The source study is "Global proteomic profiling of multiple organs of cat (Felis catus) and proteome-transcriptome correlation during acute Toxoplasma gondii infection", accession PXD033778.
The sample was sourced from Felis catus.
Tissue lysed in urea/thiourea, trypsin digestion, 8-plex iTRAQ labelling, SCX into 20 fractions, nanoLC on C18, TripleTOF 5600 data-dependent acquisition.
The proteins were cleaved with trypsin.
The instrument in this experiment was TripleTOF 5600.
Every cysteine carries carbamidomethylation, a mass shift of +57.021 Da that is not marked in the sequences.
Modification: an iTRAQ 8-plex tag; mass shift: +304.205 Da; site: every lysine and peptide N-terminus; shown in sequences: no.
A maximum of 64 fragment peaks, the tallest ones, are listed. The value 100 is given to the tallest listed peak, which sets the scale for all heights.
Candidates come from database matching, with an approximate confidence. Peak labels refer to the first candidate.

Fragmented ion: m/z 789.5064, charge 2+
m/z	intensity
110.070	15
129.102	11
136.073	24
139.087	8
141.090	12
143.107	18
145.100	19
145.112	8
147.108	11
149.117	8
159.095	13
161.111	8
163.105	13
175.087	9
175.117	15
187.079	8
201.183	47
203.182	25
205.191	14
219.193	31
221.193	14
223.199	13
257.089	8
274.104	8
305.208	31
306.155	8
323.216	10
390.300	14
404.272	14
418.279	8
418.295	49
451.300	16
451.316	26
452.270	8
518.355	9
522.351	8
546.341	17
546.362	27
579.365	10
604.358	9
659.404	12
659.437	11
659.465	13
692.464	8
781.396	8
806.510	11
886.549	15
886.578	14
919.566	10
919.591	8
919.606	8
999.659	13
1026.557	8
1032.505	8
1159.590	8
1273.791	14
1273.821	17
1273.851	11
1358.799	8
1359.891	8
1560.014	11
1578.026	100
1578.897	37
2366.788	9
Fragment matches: 451.316 y1 +K, 522.351 y2 +A, 692.464 y4 +LG, 806.510 y5 +N, 919.591 y6 +L, 418.295 b1 +L, 546.362 b2 +Q, 659.437 b3 +I, 886.578 b5 +LN, 999.659 b6 +L, 390.300 a1, 518.355 a2, 1578.026 precursor
Sequence: LQILNLGAK
Match confidence: 0.99
Alternatives: none
PTMs: only the fixed ones | Formula: C58[13C]14H128N18[15N]2O18 | Matched intensity: 30% | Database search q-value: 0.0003 | From protein: AP-3 complex subunit beta (AP3B1, A0ABI7Y2X3) | Observed mass: 1576.998 Da